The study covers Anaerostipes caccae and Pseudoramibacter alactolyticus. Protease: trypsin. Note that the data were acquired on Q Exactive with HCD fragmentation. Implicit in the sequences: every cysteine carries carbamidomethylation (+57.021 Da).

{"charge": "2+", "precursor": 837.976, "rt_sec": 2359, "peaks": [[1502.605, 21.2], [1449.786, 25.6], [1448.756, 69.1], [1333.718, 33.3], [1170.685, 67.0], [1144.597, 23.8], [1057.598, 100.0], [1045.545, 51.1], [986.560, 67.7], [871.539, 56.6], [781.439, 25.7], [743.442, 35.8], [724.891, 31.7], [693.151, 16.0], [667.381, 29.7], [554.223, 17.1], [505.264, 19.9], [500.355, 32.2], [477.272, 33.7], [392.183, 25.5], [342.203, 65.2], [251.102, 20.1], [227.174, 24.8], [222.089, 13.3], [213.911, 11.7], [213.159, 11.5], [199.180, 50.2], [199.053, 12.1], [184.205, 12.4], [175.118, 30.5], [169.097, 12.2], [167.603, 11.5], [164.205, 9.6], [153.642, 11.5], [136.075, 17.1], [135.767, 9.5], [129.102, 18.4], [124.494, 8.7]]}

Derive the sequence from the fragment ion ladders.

Precursor m/z = 837.976, charge = 2+, neutral mass = 1673.937 Da.

y-ion ladder, read starting at the C-terminus, from H2O plus a proton (19.018):
y1 175.118: +156.100 = R
y? 500.355: +325.237 = an unread stretch
y? 743.442: +243.087 = maybe D + Q, or E + N, or G + W; order not shown
y? 871.539: +128.097 = K
y? 986.560: +115.021 = D
y? 1057.598: +71.038 = A
y? 1170.685: +113.087 = L/I
y? 1448.756: +278.071 = maybe D + Y, or M + M(+15.99); order not shown
End of the y ladder to MH+: 226.19 = an unread stretch

The b ions, taken from the N-terminus, build up from a proton (1.007):
b2 227.174: +226.167 = a mass that would fit L/I + L/I
b3 342.203: +115.029 = D
b4 505.264: +163.061 = Y

Reading, N- to C-terminus: (226.167 Da)DYLADK(243.087 Da)(325.237 Da)R (unresolved stretches are given as masses). Mass does not tell L from I, so L stands for either.

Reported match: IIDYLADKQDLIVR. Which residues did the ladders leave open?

226.167 = II (calculated 226.168)
243.087 = QD (calculated 243.086)
325.237 = LIV (calculated 325.237)
Whole peptide: calculated 1673.935 Da, measured 1673.937.

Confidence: secure, 99%
Annotation:
175.118 y1
500.355 y4
743.442 y6
871.539 y7
986.560 y8
1057.598 y9
1170.685 y10
667.381 y11++
1448.756 y12
724.891 y12++
781.439 y13++
227.174 b2
342.203 b3
505.264 b4
199.180 a2
477.272 a4
213.159 IV internal
392.183 IDY internal
136.075 imm. Y